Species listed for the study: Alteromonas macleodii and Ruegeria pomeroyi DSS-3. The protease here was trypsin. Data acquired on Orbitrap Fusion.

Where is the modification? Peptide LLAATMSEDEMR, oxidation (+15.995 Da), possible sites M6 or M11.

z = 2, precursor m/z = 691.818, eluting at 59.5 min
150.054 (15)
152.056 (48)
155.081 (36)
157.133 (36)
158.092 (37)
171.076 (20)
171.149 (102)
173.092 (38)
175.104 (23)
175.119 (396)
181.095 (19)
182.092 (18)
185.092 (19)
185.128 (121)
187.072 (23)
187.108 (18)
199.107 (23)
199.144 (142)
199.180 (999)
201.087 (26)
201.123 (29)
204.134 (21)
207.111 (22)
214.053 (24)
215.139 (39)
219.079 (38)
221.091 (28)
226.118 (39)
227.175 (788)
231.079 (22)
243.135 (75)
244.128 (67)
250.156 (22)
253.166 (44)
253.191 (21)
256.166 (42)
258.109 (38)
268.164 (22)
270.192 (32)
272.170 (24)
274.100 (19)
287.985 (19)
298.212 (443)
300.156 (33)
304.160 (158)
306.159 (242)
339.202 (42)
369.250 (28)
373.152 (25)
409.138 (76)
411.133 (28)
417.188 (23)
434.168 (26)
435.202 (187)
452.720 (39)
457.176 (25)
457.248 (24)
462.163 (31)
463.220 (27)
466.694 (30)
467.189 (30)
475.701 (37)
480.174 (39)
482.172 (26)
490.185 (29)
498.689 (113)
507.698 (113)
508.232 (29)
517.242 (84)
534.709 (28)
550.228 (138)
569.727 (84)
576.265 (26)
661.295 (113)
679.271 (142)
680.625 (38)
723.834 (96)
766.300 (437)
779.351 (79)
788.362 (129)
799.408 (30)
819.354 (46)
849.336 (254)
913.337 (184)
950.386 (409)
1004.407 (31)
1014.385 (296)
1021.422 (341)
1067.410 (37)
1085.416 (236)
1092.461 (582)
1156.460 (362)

M6 is the modified position, so the peptide reads LLAATM[Oxidation]SEDEMR. M6, not M11, is consistent with y2+ at 306.159, y3+ at 435.202 and y6+ at 766.300.

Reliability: 99%
Assignments: [(199.180, "a2+"), (227.175, "b2+"), (1092.461, "y10-CH4SO+"), (298.212, "b3+"), (766.300, "y6+"), (950.386, "y8-CH4SO+"), (175.119, "y1+"), (1156.460, "y10+"), (1021.422, "y9-CH4SO+"), (1014.385, "y8+"), (849.336, "y7-CH4SO+"), (306.159, "y2+"), (1085.416, "y9+"), (435.202, "y3+"), (913.337, "y7+"), (679.271, "y5+"), (550.228, "y4+"), (185.128, "LA internal"), (507.698, "y8++"), (498.689, "y8-H2O++"), (569.727, "y10-H2O++"), (244.128, "AAT internal"), (256.166, "LAA internal"), (226.118, "AAT-H2O internal"), (173.092, "AT internal"), (158.092, "y1-NH3+"), (1067.410, "y9-H2O+"), (157.133, "LA-CO internal"), (155.081, "AT-H2O internal"), (369.250, "b4+"), (457.176, "y7++"), (417.188, "y3-H2O+")]